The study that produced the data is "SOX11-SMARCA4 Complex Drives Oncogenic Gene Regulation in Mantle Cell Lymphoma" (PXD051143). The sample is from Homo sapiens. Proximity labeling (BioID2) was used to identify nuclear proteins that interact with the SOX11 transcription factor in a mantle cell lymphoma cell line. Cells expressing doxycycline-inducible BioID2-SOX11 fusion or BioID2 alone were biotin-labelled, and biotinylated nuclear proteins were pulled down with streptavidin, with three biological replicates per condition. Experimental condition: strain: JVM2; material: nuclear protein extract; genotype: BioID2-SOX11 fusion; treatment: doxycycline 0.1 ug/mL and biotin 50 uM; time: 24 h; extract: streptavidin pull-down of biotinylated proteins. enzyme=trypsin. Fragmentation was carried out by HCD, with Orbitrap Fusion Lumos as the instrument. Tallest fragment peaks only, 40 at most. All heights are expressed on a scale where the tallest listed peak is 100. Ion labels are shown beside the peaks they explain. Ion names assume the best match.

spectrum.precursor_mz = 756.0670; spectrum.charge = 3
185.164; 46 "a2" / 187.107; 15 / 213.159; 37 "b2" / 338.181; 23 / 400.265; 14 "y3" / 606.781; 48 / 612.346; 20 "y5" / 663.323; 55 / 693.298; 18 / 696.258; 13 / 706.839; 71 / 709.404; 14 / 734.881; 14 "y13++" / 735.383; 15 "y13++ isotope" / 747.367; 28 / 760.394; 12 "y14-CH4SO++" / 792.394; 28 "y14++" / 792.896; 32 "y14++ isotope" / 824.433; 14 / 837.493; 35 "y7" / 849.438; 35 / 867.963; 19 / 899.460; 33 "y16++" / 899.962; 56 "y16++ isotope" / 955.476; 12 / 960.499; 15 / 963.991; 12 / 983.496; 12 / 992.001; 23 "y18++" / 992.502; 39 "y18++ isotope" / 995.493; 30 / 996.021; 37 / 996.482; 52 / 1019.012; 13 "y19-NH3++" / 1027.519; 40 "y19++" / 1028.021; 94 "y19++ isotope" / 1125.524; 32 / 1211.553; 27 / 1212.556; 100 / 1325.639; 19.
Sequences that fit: {"VLAGQTLDINM[Oxidation]AGEPKPDRPK": "90%"}
PTMs: oxidation on M11
Molecular formula: C97H164N28O32S
Theoretical neutral mass: 2265.1787 Da
Precursor error: +0.2 ppm
Matched intensity: 44%